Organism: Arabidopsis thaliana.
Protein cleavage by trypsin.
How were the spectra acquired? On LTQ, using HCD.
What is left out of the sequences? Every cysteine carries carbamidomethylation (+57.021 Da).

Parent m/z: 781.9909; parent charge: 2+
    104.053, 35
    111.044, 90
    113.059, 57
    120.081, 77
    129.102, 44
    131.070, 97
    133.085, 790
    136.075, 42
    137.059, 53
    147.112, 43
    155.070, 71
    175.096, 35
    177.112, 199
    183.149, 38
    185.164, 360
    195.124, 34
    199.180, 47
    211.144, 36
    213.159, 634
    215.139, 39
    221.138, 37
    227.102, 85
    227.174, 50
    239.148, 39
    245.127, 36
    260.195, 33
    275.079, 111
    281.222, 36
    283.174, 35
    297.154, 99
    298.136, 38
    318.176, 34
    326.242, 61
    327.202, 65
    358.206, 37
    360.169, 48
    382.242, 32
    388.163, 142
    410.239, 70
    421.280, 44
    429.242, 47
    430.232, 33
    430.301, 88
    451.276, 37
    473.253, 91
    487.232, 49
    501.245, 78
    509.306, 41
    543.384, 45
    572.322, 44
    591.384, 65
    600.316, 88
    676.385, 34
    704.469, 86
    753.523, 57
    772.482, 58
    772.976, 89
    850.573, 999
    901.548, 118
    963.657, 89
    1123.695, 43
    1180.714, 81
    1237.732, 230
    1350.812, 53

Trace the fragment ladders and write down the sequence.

The precursor ion (m/z 781.9909, charge 2+) has a neutral mass of 1561.967 Da.

Start at 19.018 (water plus a proton) and follow the y series from the C-terminus:
y1 147.112: +128.094 = K
y2 260.195: +113.083 = L/I
y4 430.301: +170.106 = possibly A + V, or G + L/I
y5 543.384: +113.083 = L/I
y7 753.523: +210.139 = possibly L/I + P
y8 850.573: +97.050 = P
y9 963.657: +113.084 = L/I
y10 1123.695: +160.038 = C(+57.02)
y11 1180.714: +57.019 = G
y12 1237.732: +57.018 = G
y13 1350.812: +113.080 = L/I
The last y ion falls 212.16 short of MH+, which corresponds to possibly L/I + V

The b series goes from the N-terminus, and its starting value is a proton (1.007):
b2 213.159: +212.152 = possibly L/I + V
b3 326.242: +113.083 = L/I
b ion 600.316: +274.074 = possibly C(+57.02) + N

Sequence with mass gaps: {212.152}LGGCLP{210.139}L{170.106}LK. L is written for L/I.

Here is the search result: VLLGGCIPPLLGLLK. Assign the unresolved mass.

VL accounts for the 212.152 gap (calc. 212.152).
PL accounts for the 210.139 gap (calc. 210.137).
GL accounts for the 170.106 gap (calc. 170.106).
The whole peptide comes to 1561.963 Da, against 1561.967 measured.

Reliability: confident, 99%
Marked peaks:
m/z 129.102: y1-H2O
m/z 147.112: y1
m/z 183.149: internal IP-CO
m/z 185.164: a2
m/z 199.180: internal LL-CO
m/z 211.144: internal IP
m/z 213.159: b2
m/z 227.174: internal LL
m/z 260.195: y2
m/z 275.079: internal GGC
m/z 326.242: b3
m/z 388.163: internal LGGC
m/z 421.280: internal IPPL
m/z 430.301: y4
m/z 543.384: y5
m/z 572.322: a6
m/z 591.384: internal PPLLGL
m/z 600.316: b6
m/z 753.523: y7
m/z 772.976: parent-H2O^2
m/z 850.573: y8
m/z 963.657: y9
m/z 1123.695: y10
m/z 1180.714: y11
m/z 1237.732: y12
m/z 1350.812: y13